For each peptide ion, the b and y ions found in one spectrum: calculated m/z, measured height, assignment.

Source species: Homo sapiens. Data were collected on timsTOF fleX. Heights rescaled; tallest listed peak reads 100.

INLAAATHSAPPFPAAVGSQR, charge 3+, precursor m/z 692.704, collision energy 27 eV
390.210[44] = y3+,
393.217[39] = y8++,
412.255[31] = b4+,
440.238[10] = b9++,
447.231[32] = y4+,
483.293[22] = b5+,
524.283[97] = b11++,
546.299[31] = y5+,
563.804[100] = y11++,
572.809[45] = b12++,
617.337[29] = y6+,
646.343[32] = b13++,
688.374[41] = y7+,
694.870[30] = b14++,
765.907[33] = b16++,
785.426[34] = y8+,
832.929[41] = y17++,
868.447[39] = y18++,
879.468[7] = b9+,
924.989[39] = y19++,
932.495[23] = y9+,
950.505[26] = b10+,
951.497[39] = b20++,
1029.548[35] = y10+,
1126.600[30] = y11+,
1291.679[19] = b13+

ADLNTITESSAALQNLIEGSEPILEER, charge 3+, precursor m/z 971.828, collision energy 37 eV
300.155[54] = b3+,
304.162[57] = y2+,
414.198[47] = b4+,
433.204[68] = y3+,
515.246[57] = b5+,
515.264[58] = y9++,
546.288[23] = y4+,
628.330[75] = b6+,
636.328[35] = y11++,
692.870[67] = y12++,
729.378[49] = b7+,
756.425[100] = y6+,
858.420[70] = b8+,
870.462[28] = y15++,
885.468[32] = y7+,
941.499[71] = y17++,
945.452[29] = b9+,
972.500[39] = y8+,
985.015[68] = y18++,
1028.531[53] = y19++,
1029.521[78] = y9+,
1093.053[50] = y20++,
1143.577[91] = y21++,
1158.564[40] = y10+,
1271.648[26] = y11+,
1287.643[55] = b13+,
1384.732[67] = y12+,
1415.701[23] = b14+,
1421.719[93] = y26++,
1529.744[40] = b15+,
1626.833[31] = y14+,
1642.828[9] = b16+

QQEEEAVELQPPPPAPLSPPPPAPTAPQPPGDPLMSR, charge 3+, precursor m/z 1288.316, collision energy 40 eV
597.800[93] = y11++,
814.358[13] = b7+,
961.993[100] = y19++,
1005.509[98] = y20++,
1056.484[64] = b9+,
1110.578[85] = y22++,
1184.543[100] = b10+,
1194.594[62] = y11+,
1243.149[65] = y25++,
1340.202[54] = y27++

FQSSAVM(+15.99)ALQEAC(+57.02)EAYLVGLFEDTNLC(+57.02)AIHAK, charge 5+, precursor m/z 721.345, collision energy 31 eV
276.134[17] = b2+,
355.209[9] = y3+,
363.166[54] = b3+,
406.726[33] = y7++,
463.747[19] = y8++,
521.235[31] = b5+,
539.330[28] = y5+,
620.304[52] = b6+,
636.306[37] = y11++,
699.361[32] = y6+,
709.840[73] = y12++,
766.382[14] = y13++,
767.339[12] = b7+,
794.893[84] = y14++,
812.445[41] = y7+,
838.376[56] = b8+,
844.427[84] = y15++,
900.969[43] = y16++,
926.488[23] = y8+,
951.460[20] = b9+,
982.501[100] = y17++,
1018.020[24] = y18++,
1027.535[37] = y9+,
1079.519[12] = b10+,
1082.541[33] = y19++,
1142.562[21] = y10+,
1162.556[37] = y20++,
1208.562[21] = b11+,
1271.605[31] = y11+,
1279.599[12] = b12+,
1326.625[23] = y23++

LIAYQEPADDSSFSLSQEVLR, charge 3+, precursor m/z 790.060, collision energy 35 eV
288.203[41] = y2+,
298.213[24] = b3+,
387.271[26] = y3+,
422.748[25] = y7++,
461.276[26] = b4+,
466.264[35] = y8++,
516.314[26] = y4+,
539.798[32] = y9++,
583.314[49] = y10++,
589.334[36] = b5+,
644.373[54] = y5+,
718.377[42] = b6+,
731.405[100] = y6+,
815.430[21] = b7+,
825.902[38] = y15++,
844.489[71] = y7+,
886.467[24] = b8+,
931.521[72] = y8+,
1001.494[29] = b9+,
1035.984[52] = y18++,
1071.503[45] = y19++,
1078.589[32] = y9+,
1116.521[29] = b10+,
1165.621[23] = y10+,
1203.553[19] = b11+,
1290.585[20] = b12+,
1482.707[25] = y13+

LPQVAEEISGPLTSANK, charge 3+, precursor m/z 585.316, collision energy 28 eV
365.708[42] = y7++,
394.219[45] = y8++,
419.225[29] = y4+,
437.735[74] = y9++,
438.271[34] = b4+,
494.277[36] = y10++,
509.308[56] = b5+,
520.273[55] = y5+,
633.357[41] = y6+,
638.351[31] = b6+,
658.838[47] = y13++,
708.372[43] = y14++,
730.409[100] = y7+,
767.393[78] = b7+,
787.431[54] = y8+,
874.463[66] = y9+,
880.477[32] = b8+,
967.509[40] = b9+,
1024.531[24] = b10+,
1121.584[9] = b11+